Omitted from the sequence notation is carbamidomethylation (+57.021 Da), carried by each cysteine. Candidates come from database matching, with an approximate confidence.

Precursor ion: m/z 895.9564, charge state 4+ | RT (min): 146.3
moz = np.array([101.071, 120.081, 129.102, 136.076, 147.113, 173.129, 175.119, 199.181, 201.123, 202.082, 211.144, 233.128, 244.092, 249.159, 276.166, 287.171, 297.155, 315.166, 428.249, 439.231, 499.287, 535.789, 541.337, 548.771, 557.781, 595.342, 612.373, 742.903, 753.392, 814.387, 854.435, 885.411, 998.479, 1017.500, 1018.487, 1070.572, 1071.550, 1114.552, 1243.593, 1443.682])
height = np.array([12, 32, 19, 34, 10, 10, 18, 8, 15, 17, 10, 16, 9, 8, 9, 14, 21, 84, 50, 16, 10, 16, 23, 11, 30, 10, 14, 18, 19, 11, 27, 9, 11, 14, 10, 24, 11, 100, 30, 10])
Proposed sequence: NSLLIAPMPTASTAQILGNNESIEPYTSNIYTR with an M+1 precursor (fairly confident, 85%) or something unlisted (doubtful, 15%)
Modified residues: none
Elemental formula: C156H251N41O53S
Calculated mass: 3578.7927 Da
Share of listed intensity explained: 71%
Cleavages seen: 13 of 32
Source protein: Ribonucleoside-diphosphate reductase large subunit (RRM1, P23921)
Protein positions: 595-627
Measured neutral mass: 3579.796 Da (M+1 peak)
Assigned peaks:
101.071: immonium Q
136.076: immonium Y
173.129: internal SL-28
175.119: y1
201.123: internal SL
202.082: b2
244.092: internal NE
276.166: y2
287.171: a3
297.155: b3-18
315.166: b3
428.249: b4
439.231: y3
541.337: b5
548.771: y9-18^2
557.781: y9^2
595.342: b6-17
612.373: b6
753.392: y6
854.435: y7
1017.500: y8
1114.552: y9
1243.593: y10

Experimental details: Sample organism: Homo sapiens. Experimental condition: strain: primary erythroid progenitor (CFU-E) cells; material: whole cell lysate; clinical group: healthy donor; treatment: unstimulated, growth factor deprived; method: label-free LC-MS/MS, Q Exactive. Digestion protease: trypsin. Precursor fragmentation: HCD.